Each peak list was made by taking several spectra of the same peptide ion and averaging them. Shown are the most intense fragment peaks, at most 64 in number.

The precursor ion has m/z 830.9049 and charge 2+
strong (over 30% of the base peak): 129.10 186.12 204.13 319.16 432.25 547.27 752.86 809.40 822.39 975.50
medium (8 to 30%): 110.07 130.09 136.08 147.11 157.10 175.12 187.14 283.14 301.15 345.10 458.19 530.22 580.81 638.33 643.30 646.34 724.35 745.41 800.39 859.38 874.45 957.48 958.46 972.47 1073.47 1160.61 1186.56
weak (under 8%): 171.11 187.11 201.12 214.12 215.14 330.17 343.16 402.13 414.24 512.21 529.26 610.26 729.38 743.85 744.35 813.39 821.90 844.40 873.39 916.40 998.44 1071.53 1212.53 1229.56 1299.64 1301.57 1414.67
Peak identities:
  129.10 a1
  130.09 y1-NH3
  147.11 y1
  157.10 b1
  186.12 a2
  187.11 y2-NH3
  204.13 y2
  214.12 b2
  301.15 y3-H2O
  319.16 y3
  330.17 internal TEV
  345.10 internal GGDD
  414.24 y4-H2O
  432.25 y4
  529.26 y5-H2O
  547.27 y5
  580.81 y11++
  638.33 y12++
  646.34 y6
  724.35 y14++
  743.85 y15-H2O++
  744.35 y15-H2O++ isotope
  745.41 y7
  752.86 y15++
  821.90 precursor-H2O++
  822.39 precursor-NH3++
  874.45 y8
  916.40 b9
  957.48 y9-H2O
  975.50 y9
  998.44 b10-NH3
  1160.61 y11
  1212.53 b12-NH3
  1229.56 b12
Potential peptides: {"(carb)-LGGDDGKTEVVDIDGK": "confident"}
Calculated mass: 1659.7952 Da | Matched intensity: 69%

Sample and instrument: Origin (species): Escherichia coli. Acquired with HCD fragmentation.